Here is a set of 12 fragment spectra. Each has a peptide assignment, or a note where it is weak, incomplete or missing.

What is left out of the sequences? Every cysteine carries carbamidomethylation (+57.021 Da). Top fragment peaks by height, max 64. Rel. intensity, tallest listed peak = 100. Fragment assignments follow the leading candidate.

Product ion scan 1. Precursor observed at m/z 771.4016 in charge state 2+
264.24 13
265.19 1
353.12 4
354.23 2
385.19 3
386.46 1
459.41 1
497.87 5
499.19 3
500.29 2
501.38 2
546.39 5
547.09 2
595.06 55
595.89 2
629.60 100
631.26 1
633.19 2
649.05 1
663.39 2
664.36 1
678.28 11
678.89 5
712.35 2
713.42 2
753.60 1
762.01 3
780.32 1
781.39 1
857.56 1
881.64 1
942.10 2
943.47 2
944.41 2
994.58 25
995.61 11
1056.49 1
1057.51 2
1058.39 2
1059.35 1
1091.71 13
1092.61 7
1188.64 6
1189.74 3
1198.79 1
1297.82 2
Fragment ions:
ion	m/z
y10	994.58
y10²⁺	497.87
y11 +P	1091.71
y11²⁺	546.39
y12 +P	1188.64
y12²⁺	595.06
y13²⁺ +S(ph)	678.28
y13-H3PO4²⁺	629.60
b4-H3PO4	353.12
b6-H3PO4	547.09
b11-H3PO4	1056.49
b13-H3PO4	1198.79
b14-H3PO4	1297.82
y10 iso1	995.61
y11 iso1	1092.61
y12 iso1	1189.74
Best match: SVS(ph)PPPPDLIAAAVK, firm

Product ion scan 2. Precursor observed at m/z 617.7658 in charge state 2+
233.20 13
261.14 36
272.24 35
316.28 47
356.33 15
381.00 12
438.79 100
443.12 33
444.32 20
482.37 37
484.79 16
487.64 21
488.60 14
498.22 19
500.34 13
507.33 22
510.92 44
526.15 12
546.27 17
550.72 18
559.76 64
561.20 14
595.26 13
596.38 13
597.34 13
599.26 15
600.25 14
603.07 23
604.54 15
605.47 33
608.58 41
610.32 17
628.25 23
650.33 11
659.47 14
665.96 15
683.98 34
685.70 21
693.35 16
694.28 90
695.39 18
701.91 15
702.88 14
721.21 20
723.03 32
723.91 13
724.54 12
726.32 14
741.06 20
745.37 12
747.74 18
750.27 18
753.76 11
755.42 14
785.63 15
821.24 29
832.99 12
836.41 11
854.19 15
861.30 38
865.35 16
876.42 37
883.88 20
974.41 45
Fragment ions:
ion	m/z
y2 +PR	272.24
y4 +SS(ph)	526.15
y5 +A	597.34
y6 +P	694.28
y7 +S(ph)	861.30
y8 +L	974.41
y8²⁺	487.64
y9²⁺ +F	561.20
b2 +LF	261.14
y8-H3PO4	876.42
y8-H3PO4²⁺	438.79
b3-H2O	356.33
b4-H3PO4	443.12
b8-H3PO4	865.35
a2	233.20
a5	610.32
precursor-H2O²⁺	608.58
y6 iso1	695.39
Best match: LFLS(ph)PASS(ph)PR, good

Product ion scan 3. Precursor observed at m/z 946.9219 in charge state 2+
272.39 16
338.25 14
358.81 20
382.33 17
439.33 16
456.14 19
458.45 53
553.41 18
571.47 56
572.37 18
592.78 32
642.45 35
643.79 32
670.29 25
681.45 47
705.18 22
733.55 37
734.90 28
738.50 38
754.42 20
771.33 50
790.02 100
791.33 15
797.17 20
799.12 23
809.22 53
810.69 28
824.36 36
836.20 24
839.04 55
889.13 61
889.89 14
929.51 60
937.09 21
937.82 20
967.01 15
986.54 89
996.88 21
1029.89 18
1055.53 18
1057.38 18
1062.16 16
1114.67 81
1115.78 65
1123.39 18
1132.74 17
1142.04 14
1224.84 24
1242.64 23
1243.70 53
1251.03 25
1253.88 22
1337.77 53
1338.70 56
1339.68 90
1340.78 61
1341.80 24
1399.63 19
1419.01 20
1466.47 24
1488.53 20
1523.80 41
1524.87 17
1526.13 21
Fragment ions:
ion	m/z
y2 +PR	272.39
y4 +GE	458.45
y5 +L	571.47
y6 +A	642.45
y7 +E	771.33
y10 +SGA	986.54
y11 +A	1057.38
y12 +G	1114.67
y14 +GA	1242.64
y15 +P	1339.68
y18²⁺ +LGS(ph)	839.04
b9	836.20
y16-H3PO4²⁺	705.18
y17-H3PO4²⁺	733.55
y18-H3PO4²⁺	790.02
b5-H3PO4	456.14
b8-H3PO4	681.45
b9-H3PO4	738.50
b16-H3PO4	1337.77
b18-H3PO4	1523.80
b6-H3PO4 or y5-H2O	553.41
precursor-H2O²⁺	937.82
y5 iso1	572.37
y12 iso1	1115.78
b16-H3PO4 iso1	1338.70
y15 iso1	1340.78
b18-H3PO4 iso1	1524.87
Best match: SELGS(ph)PGAGASGAEALGEPR, good; or S(ph)ELGSPGAGASGAEALGEPR, speculative

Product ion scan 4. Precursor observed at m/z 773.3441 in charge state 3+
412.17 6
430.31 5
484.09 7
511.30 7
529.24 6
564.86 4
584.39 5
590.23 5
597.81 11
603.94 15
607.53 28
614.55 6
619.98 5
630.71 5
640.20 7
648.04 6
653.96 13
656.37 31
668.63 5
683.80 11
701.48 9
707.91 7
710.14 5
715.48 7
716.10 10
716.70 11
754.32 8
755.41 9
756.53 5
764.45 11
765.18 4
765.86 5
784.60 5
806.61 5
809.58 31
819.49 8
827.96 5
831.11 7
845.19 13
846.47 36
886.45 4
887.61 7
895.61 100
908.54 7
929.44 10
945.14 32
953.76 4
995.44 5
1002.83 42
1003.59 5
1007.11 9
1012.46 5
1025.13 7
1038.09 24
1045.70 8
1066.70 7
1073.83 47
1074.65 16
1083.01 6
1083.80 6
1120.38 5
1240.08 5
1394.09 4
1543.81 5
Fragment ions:
ion	m/z
y7	764.45
y9 +GS	908.54
y15²⁺	716.70
y18²⁺ +AGG	809.58
y19²⁺ +A	845.19
y20²⁺ +T	895.61
y21²⁺ +V	945.14
y22²⁺ +D	1002.83
y23²⁺ +A	1038.09
y24²⁺ +A	1073.83
y24³⁺	716.10
b5	430.31
b6 +V	529.24
b8 +TA	701.48
b11 +AGG	886.45
b15²⁺	619.98
y13-H3PO4²⁺	603.94
y20-H3PO4²⁺	846.47
b5-H2O	412.17
b6-H2O	511.30
b9-H2O	754.32
Best match: TAAADVTAAGGGAGS(ph)DGGSVQGHAPR, fair; or TAAADVTAAGGGAGSDGGS(ph)VQGHAPR, speculative

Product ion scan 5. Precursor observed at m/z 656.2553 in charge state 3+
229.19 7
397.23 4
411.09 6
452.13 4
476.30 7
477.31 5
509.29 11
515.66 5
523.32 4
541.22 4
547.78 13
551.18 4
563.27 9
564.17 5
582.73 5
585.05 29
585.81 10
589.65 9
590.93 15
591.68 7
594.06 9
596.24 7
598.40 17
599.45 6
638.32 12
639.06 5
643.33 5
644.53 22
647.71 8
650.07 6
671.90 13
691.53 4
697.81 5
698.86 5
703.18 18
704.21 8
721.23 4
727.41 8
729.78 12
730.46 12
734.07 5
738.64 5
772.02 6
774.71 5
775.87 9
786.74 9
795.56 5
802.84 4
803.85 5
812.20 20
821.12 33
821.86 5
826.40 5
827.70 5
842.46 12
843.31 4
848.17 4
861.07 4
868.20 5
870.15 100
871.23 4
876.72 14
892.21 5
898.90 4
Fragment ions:
ion	m/z
y5	727.41
y6 +D	842.46
y11²⁺	729.78
y12²⁺ +L	786.74
y13²⁺ +S(ph)	870.15
b2 +VE	229.19
b4 +S(ph)L	509.29
b5 +S	596.24
y9-H3PO4²⁺	594.06
y13-H3PO4²⁺	821.12
b14-H3PO4²⁺	848.17
b9²⁺ or y4-NH3	563.27
y6 iso1	843.31
Best match: VES(ph)LSSS(ph)FKDFEM(ox)ER, tentative; or VES(ph)LSS(ph)SFKDFEM(ox)ER, speculative; or VESLS(ph)SS(ph)FKDFEM(ox)ER, speculative; or VESLS(ph)S(ph)SFKDFEM(ox)ER, speculative

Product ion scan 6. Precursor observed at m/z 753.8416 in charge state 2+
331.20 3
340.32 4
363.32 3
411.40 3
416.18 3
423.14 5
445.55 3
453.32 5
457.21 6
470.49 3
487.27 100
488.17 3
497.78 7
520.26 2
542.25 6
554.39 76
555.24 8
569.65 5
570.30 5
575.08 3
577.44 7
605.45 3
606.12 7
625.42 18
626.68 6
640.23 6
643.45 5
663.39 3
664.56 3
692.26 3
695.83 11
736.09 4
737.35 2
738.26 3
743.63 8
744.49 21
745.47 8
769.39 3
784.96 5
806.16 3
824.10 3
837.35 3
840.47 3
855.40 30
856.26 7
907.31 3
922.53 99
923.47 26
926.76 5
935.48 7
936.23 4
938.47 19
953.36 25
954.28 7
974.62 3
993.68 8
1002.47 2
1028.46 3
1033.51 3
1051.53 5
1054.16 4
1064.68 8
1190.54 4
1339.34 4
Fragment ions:
ion	m/z
y5	457.21
y6 +P	554.39
y7 +A	625.42
y10 +PLS	922.53
y11 +A	993.68
y12 +A	1064.68
b10	953.36
b5-H3PO4	416.18
b6-H3PO4	487.27
b10-H3PO4	855.40
b10-H2O	935.48
b6-H3PO4 iso1	488.17
y6 iso1	555.24
b10-H3PO4 iso1	856.26
y10 iso1	923.47
b10 iso1	954.28
Best match: AGS(ph)M(ox)AAPLSAPPGGAR, good

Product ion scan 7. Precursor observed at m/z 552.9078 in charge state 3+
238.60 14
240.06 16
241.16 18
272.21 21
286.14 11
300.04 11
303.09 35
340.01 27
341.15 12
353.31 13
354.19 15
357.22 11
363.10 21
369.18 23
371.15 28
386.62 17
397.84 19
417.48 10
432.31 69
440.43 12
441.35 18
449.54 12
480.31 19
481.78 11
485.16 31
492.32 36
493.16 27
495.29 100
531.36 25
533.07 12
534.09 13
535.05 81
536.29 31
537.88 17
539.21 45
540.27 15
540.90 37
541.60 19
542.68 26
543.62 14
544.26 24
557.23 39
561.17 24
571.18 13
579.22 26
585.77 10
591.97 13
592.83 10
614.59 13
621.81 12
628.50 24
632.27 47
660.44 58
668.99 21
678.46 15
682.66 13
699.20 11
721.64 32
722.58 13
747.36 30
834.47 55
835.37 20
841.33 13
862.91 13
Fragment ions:
ion	m/z
y2 +QR	303.09
y3 +E	432.31
y4 +E	561.17
y5 +A	632.27
y6 +D	747.36
y7 +S	834.47
y13²⁺	721.64
b3 +VDA	286.14
b6 +VAT	557.23
b6-H2O	539.21
b8-H3PO4²⁺ or b7²⁺	363.10
b6-H2O iso1	540.27
y7 iso1	835.37
Best match: VDAVATS(ph)VSDAEEQR, good

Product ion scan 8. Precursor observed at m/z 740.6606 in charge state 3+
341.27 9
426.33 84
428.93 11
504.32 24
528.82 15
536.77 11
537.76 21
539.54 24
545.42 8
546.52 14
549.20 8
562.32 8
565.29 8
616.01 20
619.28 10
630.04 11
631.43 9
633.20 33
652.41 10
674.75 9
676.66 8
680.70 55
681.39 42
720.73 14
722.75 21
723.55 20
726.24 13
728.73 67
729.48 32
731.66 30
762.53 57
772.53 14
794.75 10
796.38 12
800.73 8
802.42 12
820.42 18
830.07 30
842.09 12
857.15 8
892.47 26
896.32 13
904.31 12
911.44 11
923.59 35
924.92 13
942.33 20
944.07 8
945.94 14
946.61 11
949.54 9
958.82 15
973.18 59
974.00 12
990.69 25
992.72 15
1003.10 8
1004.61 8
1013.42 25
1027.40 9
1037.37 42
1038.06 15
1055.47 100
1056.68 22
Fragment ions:
ion	m/z
y4	504.32
y5 +E	633.20
y6 +E	762.53
y10²⁺	616.01
y15²⁺	830.07
b5	562.32
b6 +G	619.28
b8 +NS	820.42
b10 +AV	990.69
b11²⁺ +T	546.52
b12²⁺ +S(ph)	630.04
b17²⁺	923.59
b18²⁺ +V	973.18
b19²⁺ +E	1037.37
b8-H2O	802.42
Best match: VNSNFGNSAVTS(ph)SIEEEVEK, tentative; or VNSNFGNSAVTSS(ph)IEEEVEK, speculative; or VNSNFGNSAVT(ph)SSIEEEVEK, speculative

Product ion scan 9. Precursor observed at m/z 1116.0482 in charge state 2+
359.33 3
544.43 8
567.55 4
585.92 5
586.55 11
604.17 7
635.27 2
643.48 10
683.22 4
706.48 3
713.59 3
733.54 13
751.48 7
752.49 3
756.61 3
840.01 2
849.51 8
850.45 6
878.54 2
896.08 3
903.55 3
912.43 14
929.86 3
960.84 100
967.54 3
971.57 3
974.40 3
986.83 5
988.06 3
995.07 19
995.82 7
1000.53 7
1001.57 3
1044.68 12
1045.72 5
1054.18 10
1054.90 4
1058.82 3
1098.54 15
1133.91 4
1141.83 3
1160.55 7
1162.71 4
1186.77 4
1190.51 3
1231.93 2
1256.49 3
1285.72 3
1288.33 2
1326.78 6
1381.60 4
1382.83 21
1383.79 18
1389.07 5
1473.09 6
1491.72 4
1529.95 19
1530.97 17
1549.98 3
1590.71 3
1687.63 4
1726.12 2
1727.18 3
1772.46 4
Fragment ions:
ion	m/z
y3 +PSR	359.33
y6 +GGA	544.43
y7 +V	643.48
y8 +L	756.61
y9 +F	903.55
y10 +P	1000.53
y12 +DA	1186.77
y13 +V	1285.72
y14 +P	1382.83
y15 +F	1529.95
y17 +PV	1726.12
y18²⁺ +P	912.43
y19²⁺ +P	960.84
b8	849.51
b11 +PVD	1160.55
y20-H3PO4²⁺	995.07
b8-H3PO4	751.48
b8-H3PO4 iso1	752.49
y10 iso1	1001.57
y14 iso1	1383.79
y15 iso1	1530.97
Best match: GSS(ph)PPPVFPVDAPFLVGGAPSR, good; or GS(ph)SPPPVFPVDAPFLVGGAPSR, speculative

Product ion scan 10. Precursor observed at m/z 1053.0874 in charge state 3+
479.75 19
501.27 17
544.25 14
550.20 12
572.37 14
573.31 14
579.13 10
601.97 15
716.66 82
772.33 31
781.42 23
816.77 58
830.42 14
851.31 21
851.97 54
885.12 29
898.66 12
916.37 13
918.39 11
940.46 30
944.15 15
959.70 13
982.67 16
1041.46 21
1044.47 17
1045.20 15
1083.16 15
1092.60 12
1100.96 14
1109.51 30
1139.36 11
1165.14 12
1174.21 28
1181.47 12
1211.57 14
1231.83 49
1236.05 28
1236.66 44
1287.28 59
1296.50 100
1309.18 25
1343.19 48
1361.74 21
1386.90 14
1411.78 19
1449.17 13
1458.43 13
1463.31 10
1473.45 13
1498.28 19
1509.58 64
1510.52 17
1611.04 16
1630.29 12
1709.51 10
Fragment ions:
ion	m/z
y4	501.27
y5 +A	572.37
y7 +EE	830.42
y8²⁺ +K	479.75
y9²⁺ +E	544.25
y10²⁺ +D	601.97
y13²⁺ +GGD	716.66
y15²⁺ +AE	816.77
y16²⁺ +A	851.97
y17²⁺ +Q	916.37
y19²⁺ +EE	1045.20
y20²⁺ +E	1109.51
y21²⁺ +E	1174.21
y22²⁺ +D	1231.83
y23²⁺ +E	1296.50
y23-H2O²⁺	1287.28
b5-NH3	550.20
b13-NH3	1509.58
y8-H2O or b8	940.46
b13-NH3 iso1	1510.52
Best match: QAAS(ph)EEDEEEEQAAEGGDDEKEEAKPEK, firm

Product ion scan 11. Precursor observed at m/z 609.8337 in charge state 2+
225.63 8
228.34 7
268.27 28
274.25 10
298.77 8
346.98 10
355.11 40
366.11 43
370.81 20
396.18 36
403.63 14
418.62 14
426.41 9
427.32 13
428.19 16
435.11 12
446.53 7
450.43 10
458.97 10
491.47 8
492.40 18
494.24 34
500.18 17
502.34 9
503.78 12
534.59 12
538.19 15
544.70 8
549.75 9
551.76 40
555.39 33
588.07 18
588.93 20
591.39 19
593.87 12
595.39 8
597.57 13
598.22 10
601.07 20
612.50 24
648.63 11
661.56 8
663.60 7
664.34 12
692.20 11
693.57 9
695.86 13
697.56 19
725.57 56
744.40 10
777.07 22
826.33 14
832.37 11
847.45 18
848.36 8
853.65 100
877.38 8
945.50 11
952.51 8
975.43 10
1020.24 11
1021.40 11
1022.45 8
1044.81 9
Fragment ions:
ion	m/z
y2 +VR	274.25
y5 +PAI	555.39
y6 +G	612.50
y7 +L	725.57
y8 +Q	853.65
y8²⁺	427.32
y9 +V	952.51
b3 +S(ph)VV	366.11
b4 +Q	494.24
b6 +LG	664.34
b8 +PA	832.37
b9 +I	945.50
y6-NH3	595.39
b3-H3PO4	268.27
b4-H3PO4	396.18
b7-H3PO4	663.60
b7-NH3	744.40
precursor-H2O²⁺	601.07
Best match: S(ph)VVQLGPAIVR, firm

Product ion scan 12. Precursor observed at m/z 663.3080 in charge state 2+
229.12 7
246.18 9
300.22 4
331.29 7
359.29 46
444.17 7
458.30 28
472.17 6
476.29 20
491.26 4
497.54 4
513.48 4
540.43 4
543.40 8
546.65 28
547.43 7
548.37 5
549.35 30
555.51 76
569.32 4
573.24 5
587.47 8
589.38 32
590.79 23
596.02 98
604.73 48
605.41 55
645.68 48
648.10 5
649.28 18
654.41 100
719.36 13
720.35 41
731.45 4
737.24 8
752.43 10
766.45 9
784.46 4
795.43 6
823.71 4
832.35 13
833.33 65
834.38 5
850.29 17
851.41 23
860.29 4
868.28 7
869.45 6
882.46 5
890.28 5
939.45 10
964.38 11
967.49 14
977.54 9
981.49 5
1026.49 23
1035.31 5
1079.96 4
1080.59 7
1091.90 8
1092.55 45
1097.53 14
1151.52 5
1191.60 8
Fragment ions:
ion	m/z
y5	476.29
y6 +L	589.38
y8 +AA	731.45
b6	737.24
b7 +L	850.29
b10²⁺ +GSD	555.51
b11²⁺ +V	604.73
y5-H2O	458.30
b5-NH3	649.28
b6-H2O	719.36
b6-NH3	720.35
b7-H3PO4	752.43
b7-H2O	832.35
b8-NH3	890.28
b9-NH3	977.54
b10-NH3	1092.55
b11-NH3	1191.60
precursor-H2O²⁺	654.41
Best match: QRT(ph)EAALGSDVV, firm

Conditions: The study asks which phosphorylation events depend on the kinase TAR1 in Chlamydomonas reinhardtii under photoautotrophic nitrogen-deficient conditions with air containing 5% CO2. Wild type, the tar1-1 mutant and a third line (C1, probably a complemented line) were sampled at 0, 0.5 and 6 h, with four replicates each, for phosphoproteomics. The sample was digested using trypsin. MS instrument: LTQ Orbitrap. Low-resolution MS/MS; allow 0.5 m/z on fragment masses.